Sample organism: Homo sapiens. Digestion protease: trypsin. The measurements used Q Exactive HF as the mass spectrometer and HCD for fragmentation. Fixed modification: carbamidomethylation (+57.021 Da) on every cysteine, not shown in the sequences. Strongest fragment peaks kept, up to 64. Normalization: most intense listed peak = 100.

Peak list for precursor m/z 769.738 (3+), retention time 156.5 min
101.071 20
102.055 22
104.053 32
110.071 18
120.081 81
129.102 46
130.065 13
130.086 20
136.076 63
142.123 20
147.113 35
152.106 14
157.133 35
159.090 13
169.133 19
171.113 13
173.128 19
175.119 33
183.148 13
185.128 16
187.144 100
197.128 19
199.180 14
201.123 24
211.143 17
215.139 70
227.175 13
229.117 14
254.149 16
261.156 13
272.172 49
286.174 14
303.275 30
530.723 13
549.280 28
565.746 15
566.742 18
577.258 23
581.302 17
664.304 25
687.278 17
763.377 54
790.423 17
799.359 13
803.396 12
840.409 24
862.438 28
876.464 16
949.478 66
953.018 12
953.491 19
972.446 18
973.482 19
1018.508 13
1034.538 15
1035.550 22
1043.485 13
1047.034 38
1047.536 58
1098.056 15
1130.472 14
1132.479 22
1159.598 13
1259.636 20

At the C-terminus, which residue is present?
Arginine, i.e. R.

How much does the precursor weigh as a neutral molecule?
Taking the proton mass 1.00728 off the m/z and then multiplying by 3 gives 2306.192 Da.

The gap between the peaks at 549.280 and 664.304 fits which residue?
Peak-to-peak difference 115.024; matches aspartate (D), residue mass 115.027.

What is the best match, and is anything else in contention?
LTGMAFRVPTANVSVVDLTCR (99%)

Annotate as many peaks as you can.
104.053 immonium M; 120.081 immonium F; 175.119 y1; 187.144 a2; 197.128 b2-H2O; 215.139 b2; 254.149 b3-H2O; 286.174 int. VSV; 549.280 y4; 664.304 y5; 763.377 y6; 862.438 y7; 876.464 b8; 949.478 y8; 953.018 y17++; 1018.508 y18++; 1047.034 y19++; 1047.536 y19++ M+1; 1259.636 b12

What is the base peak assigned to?
The ion at m/z 187.144 is a2, corresponding to the first 2 residues (LT), charge 1+, minus CO.

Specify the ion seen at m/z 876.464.
You are looking at b8 at m/z 876.464, which corresponds to the first 8 residues (LTGMAFRV), charge 1+.

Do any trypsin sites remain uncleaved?
1, located after R7.